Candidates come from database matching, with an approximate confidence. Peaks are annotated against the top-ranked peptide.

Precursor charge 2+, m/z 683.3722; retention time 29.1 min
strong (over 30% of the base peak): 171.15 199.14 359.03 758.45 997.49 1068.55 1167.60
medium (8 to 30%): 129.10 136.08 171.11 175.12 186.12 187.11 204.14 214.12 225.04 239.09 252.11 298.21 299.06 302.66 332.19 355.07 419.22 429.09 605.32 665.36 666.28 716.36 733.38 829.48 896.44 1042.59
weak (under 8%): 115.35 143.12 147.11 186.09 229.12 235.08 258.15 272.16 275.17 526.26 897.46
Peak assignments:
- y1, 147.11
- y2, 204.14
- y3, 275.17
- y4, 332.19
- y5, 419.22
- y7, 605.32
- y8, 733.38
- y9, 896.44
- y10, 997.49
- y12, 1167.60
- b2, 199.14
- b3, 298.21
- y1-H2O, 129.10
- y2-H2O, 186.12
- y2-NH3, 187.11
- y3-NH3, 258.15
- y8-NH3, 716.36
- y11-NH3++, 526.26
- a2, 171.15
- VA-CO internal, 143.12
- VA internal, 171.11
- GAG internal, 186.09
- VAT internal, 272.16
- imm(Y), 136.08
Ranking:
- VVVATYQSVSGAGK (prob. 0.99)
Modified residues: none | Molecular formula: C60H100N16O20 | Monoisotopic mass: 1364.7300 Da | Error: -0.1 ppm | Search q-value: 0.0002 | Measured neutral mass: 1364.730 Da | Order not shown by the fragments: S8-V9

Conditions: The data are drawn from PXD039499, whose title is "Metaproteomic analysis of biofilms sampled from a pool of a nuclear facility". Sample conditions: organism: biofilm bacterial community (Sphingomonas, Caulobacter, Acidovorax); material: biofilm scraped from pool wall; setting: storage pool for radioactive materials in a nuclear facility. Protein digestion was performed with trypsin. Instrument for these spectra: Q Exactive HF.